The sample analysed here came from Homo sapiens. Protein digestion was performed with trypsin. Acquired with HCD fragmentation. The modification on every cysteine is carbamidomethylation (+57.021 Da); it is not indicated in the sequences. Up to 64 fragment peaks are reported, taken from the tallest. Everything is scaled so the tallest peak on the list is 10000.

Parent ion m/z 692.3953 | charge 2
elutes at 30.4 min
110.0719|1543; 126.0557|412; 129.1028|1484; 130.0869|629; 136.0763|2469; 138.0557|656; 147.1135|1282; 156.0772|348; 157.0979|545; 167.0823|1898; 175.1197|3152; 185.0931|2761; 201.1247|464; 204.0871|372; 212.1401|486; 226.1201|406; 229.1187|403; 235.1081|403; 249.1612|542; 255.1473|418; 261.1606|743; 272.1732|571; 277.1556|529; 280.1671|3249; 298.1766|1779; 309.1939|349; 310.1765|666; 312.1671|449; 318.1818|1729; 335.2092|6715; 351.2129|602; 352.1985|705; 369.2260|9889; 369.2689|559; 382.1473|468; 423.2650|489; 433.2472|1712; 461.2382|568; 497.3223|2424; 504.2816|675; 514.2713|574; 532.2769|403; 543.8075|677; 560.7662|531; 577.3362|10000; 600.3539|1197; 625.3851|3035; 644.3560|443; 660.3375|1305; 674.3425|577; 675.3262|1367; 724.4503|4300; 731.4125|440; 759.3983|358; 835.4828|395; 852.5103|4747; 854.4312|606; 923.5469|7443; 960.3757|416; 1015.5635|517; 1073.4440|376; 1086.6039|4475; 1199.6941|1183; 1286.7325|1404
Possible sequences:
- PSLYAQVQKPPR (99%)
Modified residues: none
Molecular formula: C63H102N18O17
Calculated mass: 1382.7670 Da
Error: +6.5 ppm
Matched intensity: 65%
Protein: Cadherin-5 (CDH5, P33151)
Position in protein: 682-693
Neutral mass: 1382.776 Da
Stretches of unproven order: none
Peak identities:
* 175.1197 = y1
* 272.1732 = y2
* 369.2260 = y3
* 497.3223 = y4
* 625.3851 = y5
* 724.4503 = y6
* 852.5103 = y7
* 923.5469 = y8
* 1086.6039 = y9
* 543.8075 = y9^2+
* 1199.6941 = y10
* 600.3539 = y10^2+
* 1286.7325 = y11
* 185.0931 = b2
* 298.1766 = b3
* 461.2382 = b4
* 532.2769 = b5
* 660.3375 = b6
* 1015.5635 = b9
* 255.1473 = y2-NH3
* 351.2129 = y3-H2O
* 352.1985 = y3-NH3
* 835.4828 = y7-NH3
* 167.0823 = b2-H2O
* 280.1671 = b3-H2O
* 514.2713 = b5-H2O
* 157.0979 = a2
* 433.2472 = a4
* 504.2816 = a5
* 201.1247 = internal-SL
* 235.1081 = internal-YA
* 249.1612 = internal-LY-CO
* 277.1556 = internal-LY
* 136.0763 = Y immonium